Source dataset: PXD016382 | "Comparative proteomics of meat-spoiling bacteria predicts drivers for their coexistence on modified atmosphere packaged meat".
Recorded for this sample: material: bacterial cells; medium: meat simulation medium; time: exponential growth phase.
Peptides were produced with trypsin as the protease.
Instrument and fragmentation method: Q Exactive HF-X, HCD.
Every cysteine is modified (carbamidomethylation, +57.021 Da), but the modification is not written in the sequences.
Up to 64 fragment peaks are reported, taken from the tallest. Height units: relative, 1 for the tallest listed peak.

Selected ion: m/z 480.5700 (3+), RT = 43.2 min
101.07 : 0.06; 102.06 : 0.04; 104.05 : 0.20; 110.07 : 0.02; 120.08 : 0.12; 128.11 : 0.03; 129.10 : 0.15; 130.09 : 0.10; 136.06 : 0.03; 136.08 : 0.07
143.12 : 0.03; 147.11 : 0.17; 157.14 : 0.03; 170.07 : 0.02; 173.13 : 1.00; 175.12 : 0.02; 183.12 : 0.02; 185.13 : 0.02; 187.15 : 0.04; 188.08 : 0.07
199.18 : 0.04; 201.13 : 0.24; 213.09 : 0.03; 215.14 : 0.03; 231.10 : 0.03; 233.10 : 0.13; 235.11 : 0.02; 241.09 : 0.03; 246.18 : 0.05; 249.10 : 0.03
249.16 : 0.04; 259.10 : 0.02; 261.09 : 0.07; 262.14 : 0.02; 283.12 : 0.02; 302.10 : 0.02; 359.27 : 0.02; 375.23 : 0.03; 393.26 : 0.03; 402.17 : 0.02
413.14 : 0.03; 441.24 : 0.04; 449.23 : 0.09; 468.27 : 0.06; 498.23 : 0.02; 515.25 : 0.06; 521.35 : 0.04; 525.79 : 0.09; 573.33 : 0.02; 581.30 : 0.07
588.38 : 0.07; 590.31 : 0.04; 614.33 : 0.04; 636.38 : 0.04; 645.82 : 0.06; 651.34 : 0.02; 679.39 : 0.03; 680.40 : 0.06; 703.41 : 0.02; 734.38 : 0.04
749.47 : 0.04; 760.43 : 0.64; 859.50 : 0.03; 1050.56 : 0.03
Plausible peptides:
1. MEEN(deam)GELDKFVK - secure
Modifications: deamidation on N4 | Monoisotopic mass: 1438.6650 Da | Error: +16.1 ppm | Intensity explained: 32%
Annotated peaks:
101.07 : 0.06 [?]; 102.06 : 0.04 [imm E]; 104.05 : 0.20 [imm M]; 110.07 : 0.02 [?]; 120.08 : 0.12 [imm F]; 128.11 : 0.03 [?]; 129.10 : 0.15 [y1-H2O+]; 130.09 : 0.10 [y1-NH3+]; 136.06 : 0.03 [?]; 136.08 : 0.07 [?]
143.12 : 0.03 [?]; 147.11 : 0.17 [y1+]; 157.14 : 0.03 [?]; 170.07 : 0.02 [?]; 173.13 : 1.00 [?]; 175.12 : 0.02 [?]; 183.12 : 0.02 [?]; 185.13 : 0.02 [?]; 187.15 : 0.04 [?]; 188.08 : 0.07 [?]
199.18 : 0.04 [?]; 201.13 : 0.24 [?]; 213.09 : 0.03 [?]; 215.14 : 0.03 [?]; 231.10 : 0.03 [?]; 233.10 : 0.13 [a2+]; 235.11 : 0.02 [?]; 241.09 : 0.03 [?]; 246.18 : 0.05 [y2+]; 249.10 : 0.03 [?]
249.16 : 0.04 [?]; 259.10 : 0.02 [?]; 261.09 : 0.07 [b2+]; 262.14 : 0.02 [?]; 283.12 : 0.02 [?]; 302.10 : 0.02 [internal EN(deam)G]; 359.27 : 0.02 [?]; 375.23 : 0.03 [?]; 393.26 : 0.03 [y3+]; 402.17 : 0.02 [?]
413.14 : 0.03 [?]; 441.24 : 0.04 [?]; 449.23 : 0.09 [?]; 468.27 : 0.06 [y8++]; 498.23 : 0.02 [?]; 515.25 : 0.06 [?]; 521.35 : 0.04 [y4+]; 525.79 : 0.09 [y9++]; 573.33 : 0.02 [?]; 581.30 : 0.07 [y10-H2O++]
588.38 : 0.07 [?]; 590.31 : 0.04 [y10++]; 614.33 : 0.04 [?]; 636.38 : 0.04 [y5+]; 645.82 : 0.06 [y11-H2O++]; 651.34 : 0.02 [?]; 679.39 : 0.03 [?]; 680.40 : 0.06 [?]; 703.41 : 0.02 [?]; 734.38 : 0.04 [?]
749.47 : 0.04 [y6+]; 760.43 : 0.64 [?]; 859.50 : 0.03 [?]; 1050.56 : 0.03 [y9+]